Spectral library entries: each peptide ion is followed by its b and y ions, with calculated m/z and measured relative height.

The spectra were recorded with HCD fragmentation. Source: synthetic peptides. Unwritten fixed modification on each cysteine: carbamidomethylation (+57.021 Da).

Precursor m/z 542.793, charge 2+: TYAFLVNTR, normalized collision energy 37
175.119=8% y1,
265.118=42% b2,
276.167=3% y2,
336.155=15% b3,
390.210=9% y3,
483.224=1% b4,
489.278=28% y4,
602.362=36% y5,
749.430=50% y6,
820.468=100% y7,
983.531=3% y8

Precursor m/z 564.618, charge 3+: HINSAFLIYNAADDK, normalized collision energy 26
147.113=4% y1,
251.150=4% b2,
262.135=12% b5^2,
262.140=12% y2,
335.669=7% b6^2,
377.167=8% y3,
392.211=11% b7^2,
398.677=5% y7^2,
448.204=19% y4,
452.225=4% b4,
455.219=4% y8^2,
519.241=20% y5,
523.262=28% b5,
622.825=4% b11^2,
633.284=43% y6,
670.331=82% b6,
783.415=78% b7,
796.347=100% y7,
896.499=22% b8,
909.431=37% y8,
1022.515=8% y9,
1059.562=1% b9,
1169.584=1% y10

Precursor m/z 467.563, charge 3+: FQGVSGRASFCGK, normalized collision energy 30
147.113=10% y1,
204.134=9% y2,
276.134=9% b2,
333.156=3% b3,
364.165=6% y3,
441.716=5% y8^2,
485.232=16% y9^2,
511.233=1% y4,
534.766=7% y10^2,
563.277=100% y11^2,
598.265=1% y5,
627.306=14% y12^2,
669.302=2% y6,
969.457=8% y9

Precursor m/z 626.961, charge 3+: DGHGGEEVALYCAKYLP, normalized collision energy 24
116.071=97% y1,
229.155=6% y2,
391.159=6% b8^2,
426.678=6% b9^2,
744.333=18% b14^2,
751.381=5% y6,
781.311=15% b8,
825.865=100% b15^2,
852.348=23% b9,
882.406=97% b16^2,
882.425=97% y16^2,
914.444=7% y7,
965.432=26% b10,
1359.563=5% b13

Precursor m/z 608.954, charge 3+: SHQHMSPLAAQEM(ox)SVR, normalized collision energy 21
175.119=7% y1,
225.098=4% b2,
274.187=4% y2,
319.152=3% y5^2,
353.157=2% b3,
354.648=16% b6^2,
361.219=6% y3,
383.182=17% y6^2,
403.174=17% b7^2,
418.700=23% y7^2,
454.219=15% y8^2,
459.716=63% b8^2,
490.216=5% b4,
495.235=100% b9^2,
508.255=20% y4,
530.753=74% b10^2,
559.287=53% y10^2,
594.783=41% b11^2,
602.803=7% y11^2,
621.256=5% b5,
637.297=45% y5,
659.304=20% b12^2,
708.288=24% b6,
732.822=12% b13^2,
765.356=45% y6,
776.338=3% b14^2,
800.882=3% y14^2,
825.872=7% b15^2,
836.393=41% y7,
907.430=33% y8,
918.425=15% b8,
989.462=16% b9,
1020.514=2% y9,
1060.499=9% b10,
1117.567=7% y10,
1188.558=2% b11

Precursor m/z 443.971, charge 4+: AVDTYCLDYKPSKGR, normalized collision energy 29
171.113=23% b2,
175.119=3% y1,
232.140=3% y2,
272.664=10% y5^2,
279.164=2% y7^3,
286.140=4% b3,
317.507=1% y8^3,
336.711=7% y6^2,
360.235=2% y3,
387.187=4% b4,
408.545=6% y10^3,
418.243=27% y7^2,
447.267=4% y4,
462.899=13% y11^3,
475.756=35% y8^2,
496.582=6% y12^3,
532.298=54% y9^2,
534.924=5% y13^3,
544.320=85% y5,
550.251=2% b5,
612.314=100% y10^2,
672.415=9% y6,
693.845=81% y11^2,
710.281=1% b6,
744.369=7% y12^2,
801.883=7% y13^2,
835.478=10% y7,
950.505=9% y8,
1063.589=5% y9

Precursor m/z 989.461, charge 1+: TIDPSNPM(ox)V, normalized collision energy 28
265.122=5% y2,
330.166=3% b3,
362.174=100% y3,
476.217=9% y4,
628.294=8% b6,
660.302=28% y6,
775.329=9% y7,
872.382=2% b8

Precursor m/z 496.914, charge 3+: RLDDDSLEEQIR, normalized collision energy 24
175.119=15% y1,
270.192=1% b2,
288.203=10% y2,
351.656=1% b6^2,
394.219=7% y6^2,
416.262=15% y3,
500.246=6% b4,
545.304=56% y4,
615.273=26% b5,
674.347=100% y5,
702.305=86% b6,
787.431=13% y6,
815.389=38% b7,
944.432=9% b8

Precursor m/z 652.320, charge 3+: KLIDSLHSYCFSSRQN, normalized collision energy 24
133.061=17% y1,
242.186=15% b2,
261.119=21% y2,
355.270=6% b3,
404.240=26% b7^2,
447.756=29% b8^2,
449.695=12% y7^2,
470.297=8% b4,
504.252=11% y4,
529.287=20% b9^2,
531.227=4% y8^2,
557.329=6% b5,
574.743=7% y9^2,
591.284=25% y5,
609.303=31% b10^2,
670.413=9% b6,
682.837=13% b11^2,
726.353=6% b12^2,
738.353=28% y6,
743.331=23% y12^2,
800.844=34% y13^2,
807.472=10% b7,
847.920=4% b14^2,
857.386=100% y14^2,
898.384=24% y7,
911.949=5% b15^2,
913.928=84% y15^2,
1061.447=10% y8,
1148.479=12% y9